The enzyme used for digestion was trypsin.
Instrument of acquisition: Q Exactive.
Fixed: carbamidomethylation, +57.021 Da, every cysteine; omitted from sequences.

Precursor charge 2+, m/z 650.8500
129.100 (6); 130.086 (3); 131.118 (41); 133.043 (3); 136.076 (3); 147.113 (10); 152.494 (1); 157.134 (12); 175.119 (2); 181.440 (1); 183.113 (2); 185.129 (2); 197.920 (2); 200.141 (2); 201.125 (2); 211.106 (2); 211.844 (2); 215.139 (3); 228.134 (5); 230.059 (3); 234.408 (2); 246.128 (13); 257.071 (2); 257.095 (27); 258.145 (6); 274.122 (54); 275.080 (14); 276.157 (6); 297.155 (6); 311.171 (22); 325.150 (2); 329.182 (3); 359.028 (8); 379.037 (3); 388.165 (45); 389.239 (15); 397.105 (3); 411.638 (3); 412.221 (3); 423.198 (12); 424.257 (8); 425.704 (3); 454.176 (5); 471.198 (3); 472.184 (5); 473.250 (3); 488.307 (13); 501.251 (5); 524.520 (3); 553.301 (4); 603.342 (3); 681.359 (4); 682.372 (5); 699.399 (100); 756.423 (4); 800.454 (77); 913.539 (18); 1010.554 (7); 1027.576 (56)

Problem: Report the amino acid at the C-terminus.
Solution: It is lysine (K).

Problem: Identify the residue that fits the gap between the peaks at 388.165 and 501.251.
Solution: The residue matching the gap of 113.086 is leucine or isoleucine (L/I), residue mass 113.084.

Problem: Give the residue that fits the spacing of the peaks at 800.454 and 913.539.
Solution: The two peaks differ by 113.085; this matches leucine or isoleucine (L/I), residue mass 113.084.

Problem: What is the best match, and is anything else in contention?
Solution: LCNLTPNVLEK [0.99]

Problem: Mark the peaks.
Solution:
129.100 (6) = y1-H2O; 130.086 (3) = y1-NH3; 131.118 (41) = ?; 133.043 (3) = immonium C(cam); 136.076 (3) = ?; 147.113 (10) = y1; 152.494 (1) = ?; 157.134 (12) = ?; 175.119 (2) = ?; 181.440 (1) = ?; 183.113 (2) = ?; 185.129 (2) = ?; 197.920 (2) = ?; 200.141 (2) = ?; 201.125 (2) = ?; 211.106 (2) = ?; 211.844 (2) = ?; 215.139 (3) = internal-LT; 228.134 (5) = internal-NL; 230.059 (3) = ?; 234.408 (2) = ?; 246.128 (13) = a2; 257.071 (2) = ?; 257.095 (27) = ?; 258.145 (6) = y2-H2O; 274.122 (54) = b2; 275.080 (14) = internal-CN; 276.157 (6) = y2; 297.155 (6) = ?; 311.171 (22) = internal-PNV; 325.150 (2) = ?; 329.182 (3) = internal-NLT; 359.028 (8) = ?; 379.037 (3) = ?; 388.165 (45) = b3; 389.239 (15) = y3; 397.105 (3) = ?; 411.638 (3) = ?; 412.221 (3) = internal-TPNV; 423.198 (12) = ?; 424.257 (8) = internal-PNVL; 425.704 (3) = ?; 454.176 (5) = ?; 471.198 (3) = ?; 472.184 (5) = ?; 473.250 (3) = a4; 488.307 (13) = y4; 501.251 (5) = b4; 524.520 (3) = ?; 553.301 (4) = internal-PNVLE; 603.342 (3) = ?; 681.359 (4) = ?; 682.372 (5) = y6-NH3; 699.399 (100) = y6; 756.423 (4) = ?; 800.454 (77) = y7; 913.539 (18) = y8; 1010.554 (7) = y9-NH3; 1027.576 (56) = y9

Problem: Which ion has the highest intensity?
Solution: It is y6 at m/z 699.399: the last 6 residues (PNVLEK), charge 1+.

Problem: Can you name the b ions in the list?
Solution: b2, b3 and b4.

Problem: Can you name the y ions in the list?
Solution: y1, y2, y3, y4, y6, y7, y8 and y9.

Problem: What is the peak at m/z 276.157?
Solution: Peak at m/z 276.157, assigned y2: the last 2 residues (EK), charge 1+.